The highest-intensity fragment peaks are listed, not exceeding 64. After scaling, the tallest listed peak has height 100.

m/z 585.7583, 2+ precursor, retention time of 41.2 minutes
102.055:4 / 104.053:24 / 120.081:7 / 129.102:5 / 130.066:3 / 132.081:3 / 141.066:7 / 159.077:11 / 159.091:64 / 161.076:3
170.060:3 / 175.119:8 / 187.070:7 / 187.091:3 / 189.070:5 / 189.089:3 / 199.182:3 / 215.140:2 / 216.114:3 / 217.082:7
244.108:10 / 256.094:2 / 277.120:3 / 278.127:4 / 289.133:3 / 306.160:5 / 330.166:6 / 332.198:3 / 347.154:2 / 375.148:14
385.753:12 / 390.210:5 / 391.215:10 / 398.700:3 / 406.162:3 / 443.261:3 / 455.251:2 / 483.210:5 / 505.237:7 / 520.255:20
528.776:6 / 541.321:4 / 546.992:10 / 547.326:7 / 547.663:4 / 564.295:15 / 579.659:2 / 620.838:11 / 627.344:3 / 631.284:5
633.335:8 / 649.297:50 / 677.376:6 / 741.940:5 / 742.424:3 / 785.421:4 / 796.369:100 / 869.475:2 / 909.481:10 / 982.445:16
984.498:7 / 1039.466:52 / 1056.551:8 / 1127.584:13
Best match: MGWFEEICR, probability 99%
PTMs: none | Precursor error: +1.9 ppm | Matched intensity: 63% | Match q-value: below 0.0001 | Protein's organism: Akkermansia muciniphila | Residues the ladder does not order: none
Annotated peaks:
102.055 → Imm-E
104.053 → Imm-M
120.081 → Imm-F
159.091 → Imm-W
161.076 → a2
175.119 → y1
189.070 → b2
216.114 → internal-GW-CO
244.108 → internal-GW
277.120 → internal-FE
278.127 → y2
347.154 → a3
375.148 → b3
391.215 → y3
406.162 → internal-FEE
483.210 → y7-NH3 2+
520.255 → y4
631.284 → y5-H2O
649.297 → y5
796.369 → y6
982.445 → y7
1039.466 → y8
Likely interfering peptide: GESELIAFLYKDASGR [z=3] - b2 187.070, y4 390.210, y5 505.237, y6 633.335, y8 909.481, y9 1056.551, y10 1127.584

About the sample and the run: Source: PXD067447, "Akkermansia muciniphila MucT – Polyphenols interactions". Taxonomy: Akkermansia muciniphila ATCC BAA-835. Experimental condition: strain: MucT (ATCC BAA-835); material: cells; medium: basal medium; treatment: vehicle control; time: 21 h. Digestion enzyme: trypsin. The instrument in this experiment was Orbitrap Exploris 480; ions were fragmented by HCD.